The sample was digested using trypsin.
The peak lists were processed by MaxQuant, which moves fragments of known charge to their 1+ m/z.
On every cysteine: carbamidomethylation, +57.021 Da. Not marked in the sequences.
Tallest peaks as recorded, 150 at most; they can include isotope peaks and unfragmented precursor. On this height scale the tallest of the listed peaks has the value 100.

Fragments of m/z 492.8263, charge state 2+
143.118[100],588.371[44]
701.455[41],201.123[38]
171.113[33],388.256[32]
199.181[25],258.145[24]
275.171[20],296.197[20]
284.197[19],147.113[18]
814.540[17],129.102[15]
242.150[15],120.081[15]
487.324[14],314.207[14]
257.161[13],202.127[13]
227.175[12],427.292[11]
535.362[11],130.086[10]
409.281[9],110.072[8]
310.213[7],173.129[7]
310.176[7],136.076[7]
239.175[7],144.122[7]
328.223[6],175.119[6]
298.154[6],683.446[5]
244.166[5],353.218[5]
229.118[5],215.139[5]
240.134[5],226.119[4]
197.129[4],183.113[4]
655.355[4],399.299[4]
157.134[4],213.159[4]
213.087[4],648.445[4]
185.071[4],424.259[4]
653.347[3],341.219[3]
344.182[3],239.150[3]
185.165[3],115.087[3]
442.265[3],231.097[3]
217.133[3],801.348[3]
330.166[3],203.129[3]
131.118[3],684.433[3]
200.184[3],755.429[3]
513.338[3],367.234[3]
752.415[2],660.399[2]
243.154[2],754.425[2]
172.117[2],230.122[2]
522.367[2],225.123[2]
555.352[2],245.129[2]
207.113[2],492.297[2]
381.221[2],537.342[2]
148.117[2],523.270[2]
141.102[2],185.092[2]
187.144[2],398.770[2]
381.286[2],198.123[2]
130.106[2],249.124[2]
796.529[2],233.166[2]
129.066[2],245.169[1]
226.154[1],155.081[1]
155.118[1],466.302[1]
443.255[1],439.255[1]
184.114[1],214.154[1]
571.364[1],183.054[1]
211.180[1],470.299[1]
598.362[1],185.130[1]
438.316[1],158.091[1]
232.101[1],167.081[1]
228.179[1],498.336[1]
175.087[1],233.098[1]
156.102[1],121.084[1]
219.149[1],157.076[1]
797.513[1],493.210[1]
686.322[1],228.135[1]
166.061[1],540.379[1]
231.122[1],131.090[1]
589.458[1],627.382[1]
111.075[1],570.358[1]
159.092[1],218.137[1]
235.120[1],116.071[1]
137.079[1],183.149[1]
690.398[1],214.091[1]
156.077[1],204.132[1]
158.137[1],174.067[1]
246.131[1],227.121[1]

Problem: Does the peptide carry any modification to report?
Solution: No, nothing to report.

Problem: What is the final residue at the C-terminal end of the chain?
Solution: The residue is lysine (K).

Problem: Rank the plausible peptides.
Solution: GIILTVLQK 0.99

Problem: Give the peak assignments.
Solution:
129.102	y1-H2O
130.086	y1-NH3
130.106	y1-H2O isotope
131.090	y1-NH3 isotope
143.118	a2
144.122	a2 isotope
147.113	y1
148.117	y1 isotope
171.113	b2
172.117	b2 isotope
173.129	internal-TV-CO
183.113	internal-TV-H2O
184.114	internal-TV-H2O isotope
185.165	internal-VL-CO
187.144	internal-LT-CO
197.129	internal-LT-H2O
199.181	internal-II-CO
200.184	internal-II-CO isotope
201.123	internal-TV
202.127	internal-TV isotope
203.129	internal-TV 2nd isotope
204.132	internal-TV 3rd isotope
213.159	internal-VL
214.154	internal-LQ-CO
215.139	internal-LT
227.175	internal-II
228.179	internal-II isotope
242.150	internal-LQ
243.154	internal-LQ isotope
244.166	y4++
257.161	y2-H2O
258.145	y2-NH3
275.171	y2
284.197	b3
296.197	internal-LTV-H2O
310.213	internal-ILT-H2O
314.207	internal-LTV
328.223	internal-ILT
341.219	internal-VLQ
388.256	y3
398.770	y7-H2O++
427.292	internal-ILTV
442.265	internal-TVLQ
470.299	y4-NH3
487.324	y4
570.358	y5-H2O
588.371	y5
683.446	y6-H2O
684.433	y6-NH3
701.455	y6
796.529	y7-H2O
797.513	y7-NH3
814.540	y7

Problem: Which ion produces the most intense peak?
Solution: m/z 143.118, ion a2, the first 2 residues (GI), charge 1+, minus CO.

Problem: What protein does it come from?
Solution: WD repeat-containing protein 43 (LOC118276988, A0A9R0DY07, Spodoptera frugiperda), residues 460 to 468; number of other genes with the same peptide: 1.

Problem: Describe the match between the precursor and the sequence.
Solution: m/z calculated: 492.8262. Resulting error: +0.1 ppm.